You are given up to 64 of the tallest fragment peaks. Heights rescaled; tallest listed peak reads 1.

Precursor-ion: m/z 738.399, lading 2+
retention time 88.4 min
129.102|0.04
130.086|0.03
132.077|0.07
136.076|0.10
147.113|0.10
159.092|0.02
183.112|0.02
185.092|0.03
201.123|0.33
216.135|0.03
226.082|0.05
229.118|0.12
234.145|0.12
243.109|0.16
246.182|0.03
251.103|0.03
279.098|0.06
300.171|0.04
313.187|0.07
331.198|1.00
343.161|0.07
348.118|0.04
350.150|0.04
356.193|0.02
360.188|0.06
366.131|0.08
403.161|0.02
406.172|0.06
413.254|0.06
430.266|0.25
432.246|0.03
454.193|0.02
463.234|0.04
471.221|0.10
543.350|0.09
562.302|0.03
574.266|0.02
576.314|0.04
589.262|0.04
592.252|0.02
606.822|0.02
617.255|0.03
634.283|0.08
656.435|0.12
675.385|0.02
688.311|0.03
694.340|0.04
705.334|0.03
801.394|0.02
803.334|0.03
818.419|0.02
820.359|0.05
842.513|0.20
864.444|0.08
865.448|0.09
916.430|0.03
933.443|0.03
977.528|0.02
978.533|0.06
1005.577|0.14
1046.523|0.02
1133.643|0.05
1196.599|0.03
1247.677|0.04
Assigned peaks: 129.10 = y1-H2O; 130.09 = y1-NH3; 136.08 = imm Y; 147.11 = y1; 159.09 = imm W; 185.09 = int. PS; 201.12 = a2; 216.14 = y2-H2O; 229.12 = b2; 234.15 = y2; 243.11 = int. NQ; 300.17 = int. WI; 313.19 = y3-H2O; 331.20 = y3; 343.16 = b3; 350.15 = int. YW; 356.19 = int. LNQ; 406.17 = int. NQY; 413.25 = int. WII; 430.27 = y4; 454.19 = b4-NH3; 463.23 = int. YWI; 471.22 = b4; 543.35 = y5; 576.31 = int. YWII; 592.25 = int. NQYW; 617.26 = b5-NH3; 634.28 = b5; 656.44 = y6; 803.33 = b6-NH3; 820.36 = b6; 842.51 = y7; 933.44 = b7; 1005.58 = y8; 1046.52 = b8; 1133.64 = y9; 1247.68 = y10
Proposed peptide: DLNQYWIIVPSK
Conf.: 99%
Mods: none
Monoisotopic mass: 1474.7820 Da
Cleavages seen: 10 of 11
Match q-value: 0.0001
Taxon: Marchantia polymorpha
Neutral mass: 1474.783 Da
Residues whose order the peaks leave open: D1-L2
Likely interfering peptide: YDSMLGIFDADVK (2+, m/z 737.35): 246.18 = y2; 279.10 = b2; 366.13 = b3; 432.25 = y4; 694.34 = y6; 864.44 = y8; 977.53 = y9

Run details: The sample derives from Marchantia polymorpha. The sample: run type: fraction series; material: thallus with rhizoids; pooled conditions: Tak-1, Tak-2, Mpfer-1, Mpmri-1; extract: strong cation exchange fractionation; fraction: SCX fraction 6. The enzyme used for digestion was trypsin. Acquisition: HCD on Q Exactive Plus.